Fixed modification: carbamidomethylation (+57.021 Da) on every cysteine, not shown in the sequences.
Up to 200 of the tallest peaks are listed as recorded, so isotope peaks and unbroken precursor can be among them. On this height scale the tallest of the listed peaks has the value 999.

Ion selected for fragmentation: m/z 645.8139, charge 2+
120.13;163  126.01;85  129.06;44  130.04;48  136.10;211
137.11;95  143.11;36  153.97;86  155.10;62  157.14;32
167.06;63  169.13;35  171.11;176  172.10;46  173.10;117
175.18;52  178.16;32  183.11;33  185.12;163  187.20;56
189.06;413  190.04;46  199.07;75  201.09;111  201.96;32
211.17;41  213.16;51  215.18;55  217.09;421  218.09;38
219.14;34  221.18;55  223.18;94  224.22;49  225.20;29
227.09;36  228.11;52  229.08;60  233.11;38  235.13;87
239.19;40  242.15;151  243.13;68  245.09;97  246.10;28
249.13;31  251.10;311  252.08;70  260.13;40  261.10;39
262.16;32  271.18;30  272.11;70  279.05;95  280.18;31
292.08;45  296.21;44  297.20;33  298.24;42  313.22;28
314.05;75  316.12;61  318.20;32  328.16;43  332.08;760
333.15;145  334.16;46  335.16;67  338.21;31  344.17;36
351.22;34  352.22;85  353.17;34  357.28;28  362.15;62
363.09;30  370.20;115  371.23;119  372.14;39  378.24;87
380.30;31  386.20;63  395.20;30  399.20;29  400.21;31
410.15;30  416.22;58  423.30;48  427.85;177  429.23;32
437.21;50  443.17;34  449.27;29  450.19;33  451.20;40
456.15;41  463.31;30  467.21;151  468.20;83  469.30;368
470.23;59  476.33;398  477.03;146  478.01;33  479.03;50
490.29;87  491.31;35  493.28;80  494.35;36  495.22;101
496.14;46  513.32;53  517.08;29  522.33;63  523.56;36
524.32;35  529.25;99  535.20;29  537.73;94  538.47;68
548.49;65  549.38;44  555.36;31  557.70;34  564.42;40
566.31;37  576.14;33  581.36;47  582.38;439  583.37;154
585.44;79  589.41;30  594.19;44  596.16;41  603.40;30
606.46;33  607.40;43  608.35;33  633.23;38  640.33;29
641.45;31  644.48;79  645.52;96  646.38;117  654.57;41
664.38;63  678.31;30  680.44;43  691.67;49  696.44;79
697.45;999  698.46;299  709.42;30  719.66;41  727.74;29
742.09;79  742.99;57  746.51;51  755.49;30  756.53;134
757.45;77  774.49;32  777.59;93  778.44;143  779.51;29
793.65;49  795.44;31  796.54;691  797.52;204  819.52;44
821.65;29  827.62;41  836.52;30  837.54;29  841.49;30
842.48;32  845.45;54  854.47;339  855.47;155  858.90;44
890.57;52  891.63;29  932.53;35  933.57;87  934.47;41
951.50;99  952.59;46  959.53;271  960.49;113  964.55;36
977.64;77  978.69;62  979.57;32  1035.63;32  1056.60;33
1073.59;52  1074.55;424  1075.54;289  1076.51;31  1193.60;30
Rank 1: SEDYVDIVQGR(+10)
Match probability: 0.99
Modified residues: a heavy SILAC label on R11; Calculated mass: 1289.6127 Da; Mass error: +0.4 ppm; Bond coverage: 9 of 10; Species: Homo sapiens; Observed mass: 1289.613 Da; Order not shown by the fragments: S1-E2
Labelled peaks: 136.10 Imm-Y, 185.12 y1, 189.06 a2, 199.07 b2-18, 217.09 b2, 242.15 y2, 332.08 b3, 352.22 y3-18, 370.20 y3, 467.21 a4, 469.30 y4, 470.23 y4 iso1, 495.22 b4, 537.73 y9^2+, 582.38 y5, 583.37 y5 iso1, 594.19 b5, 697.45 y6, 698.46 y6 iso1, 778.44 y7-18, 796.54 y7, 797.52 y7 iso1, 959.53 y8, 960.49 y8 iso1, 1074.55 y9, 1075.54 y9 iso1

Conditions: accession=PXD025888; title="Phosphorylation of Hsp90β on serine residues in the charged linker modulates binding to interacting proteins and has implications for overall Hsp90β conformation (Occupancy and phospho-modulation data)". The sample material stems from Homo sapiens. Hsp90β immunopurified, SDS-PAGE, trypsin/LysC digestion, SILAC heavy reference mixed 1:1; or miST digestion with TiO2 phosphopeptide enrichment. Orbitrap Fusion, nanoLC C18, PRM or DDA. Run on Orbitrap Fusion. Fragment tolerance: 0.5 m/z.